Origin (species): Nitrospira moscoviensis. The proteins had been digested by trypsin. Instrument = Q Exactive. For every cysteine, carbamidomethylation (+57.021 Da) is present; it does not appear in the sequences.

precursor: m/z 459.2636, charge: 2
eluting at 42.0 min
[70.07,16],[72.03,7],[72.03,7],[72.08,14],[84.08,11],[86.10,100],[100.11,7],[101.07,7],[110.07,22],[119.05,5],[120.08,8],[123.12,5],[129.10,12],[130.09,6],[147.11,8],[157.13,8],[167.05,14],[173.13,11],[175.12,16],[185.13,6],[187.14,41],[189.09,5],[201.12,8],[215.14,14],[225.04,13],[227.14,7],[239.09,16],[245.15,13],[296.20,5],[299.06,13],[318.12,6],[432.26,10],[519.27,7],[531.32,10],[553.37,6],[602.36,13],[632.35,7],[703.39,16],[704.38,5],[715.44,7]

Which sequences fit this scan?
1. TLALAICR (99%)

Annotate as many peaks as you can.
y1 at 175.12; y4 at 519.27; y5 at 632.35; y6 at 703.39; b2 at 215.14; y2-NH3 at 318.12; a2 at 187.14; int. LA-CO at 157.13; int. LA at 185.13; L/I immonium at 86.10

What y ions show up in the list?
y1, y4, y5 and y6.